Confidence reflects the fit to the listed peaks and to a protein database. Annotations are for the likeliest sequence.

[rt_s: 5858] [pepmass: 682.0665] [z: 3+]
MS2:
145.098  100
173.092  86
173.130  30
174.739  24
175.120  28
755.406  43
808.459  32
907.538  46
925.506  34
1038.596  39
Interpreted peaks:
y7 808.459
y8 +V 907.538
b7 755.406
b9 +VA 925.506
b10 +L 1038.596
internal-TA-CO 145.098
internal-TA 173.092
Leading candidate: RALLDADVALVVVKDFTAK - very likely
Chemical formula: C93H158N24O27; Calculated mass: 2043.1728 Da; Share of listed intensity explained: 82%; Cleavages seen: 5 of 18; Measured neutral mass: 2043.178 Da; Order not shown by the fragments: R1-D7, V8-A9, V13-K19

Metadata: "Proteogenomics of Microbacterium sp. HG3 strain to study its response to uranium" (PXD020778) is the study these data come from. The specimen is from Microbacterium sp. The sample: strain: HG3. The proteins underwent trypsin digestion. Mass spectrometer: Q Exactive HF.